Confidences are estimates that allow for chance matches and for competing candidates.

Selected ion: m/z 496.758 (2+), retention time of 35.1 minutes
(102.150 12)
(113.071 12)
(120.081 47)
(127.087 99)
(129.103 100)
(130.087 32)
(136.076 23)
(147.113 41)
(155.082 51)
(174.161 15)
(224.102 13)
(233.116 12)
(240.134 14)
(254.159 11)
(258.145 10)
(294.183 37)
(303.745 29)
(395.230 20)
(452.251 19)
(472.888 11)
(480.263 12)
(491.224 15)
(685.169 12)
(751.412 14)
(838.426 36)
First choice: GPSGLEGTFK
Reliability: almost certain
Mods: none | Calculated mass: 991.4975 Da | Intensity explained: 74% | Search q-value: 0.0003 | Residues the ladder does not order: G1-P2, S3-E6
Interpreted peaks:
| m/z | ion |
|---|---|
| 147.113 | y1 |
| 294.183 | y2 |
| 395.230 | y3 |
| 452.251 | y4 |
| 838.426 | y8 |
| 155.082 | b2 |
| 129.103 | y1-H2O |
| 130.087 | y1-NH3 |
| 224.102 | b3-H2O |
| 127.087 | a2 |
| 240.134 | int(SGL-H2O) |
| 258.145 | int(SGL) |
| 120.081 | imm F |

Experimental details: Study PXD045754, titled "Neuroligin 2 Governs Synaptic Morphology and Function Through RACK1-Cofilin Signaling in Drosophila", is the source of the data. Organism(s): Drosophila melanogaster. Recorded for this sample: extract: affinity pull-down. The digestion used trypsin. The instrument in this experiment was Q Exactive; ions were fragmented by HCD.